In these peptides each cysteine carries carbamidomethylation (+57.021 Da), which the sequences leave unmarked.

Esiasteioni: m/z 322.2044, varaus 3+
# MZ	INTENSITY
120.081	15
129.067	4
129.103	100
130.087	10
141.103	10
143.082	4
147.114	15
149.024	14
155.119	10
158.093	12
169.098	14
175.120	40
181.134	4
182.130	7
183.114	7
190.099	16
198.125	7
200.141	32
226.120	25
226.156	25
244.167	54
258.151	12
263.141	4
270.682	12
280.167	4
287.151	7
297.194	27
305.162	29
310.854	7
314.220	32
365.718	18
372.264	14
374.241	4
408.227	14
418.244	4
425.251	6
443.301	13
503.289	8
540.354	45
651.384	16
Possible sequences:
1) KAPQPAKPK: 99%
PTMs: none
Cleavages seen: 7 of 8
Measured neutral mass: 963.591 Da
Residues the ladder does not order: K1-A2
Fragment matches: 129.103 (y1-18) | 130.087 (y1-17) | 147.114 (y1) | 182.130 (b2-18) | 183.114 (b2-17) | 200.141 (b2) | 226.156 (y2-18) | 244.167 (y2) | 270.682 (y5(2+)) | 280.167 (b3-17) | 297.194 (b3) | 372.264 (y3) | 408.227 (b4-17) | 425.251 (b4) | 443.301 (y4) | 540.354 (y5) | 651.384 (y6-17)

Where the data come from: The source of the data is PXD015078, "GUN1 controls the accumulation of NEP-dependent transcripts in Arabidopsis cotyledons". The sample analysed here came from Arabidopsis thaliana. Sample conditions: strain: Col-0; genotype: wild type; material: seedlings (cotyledons); treatment: lincomycin; time: 6 days after sowing; extract: soluble protein fraction. The protein sample was treated with trypsin for digestion. The instrument in this experiment was Q Exactive.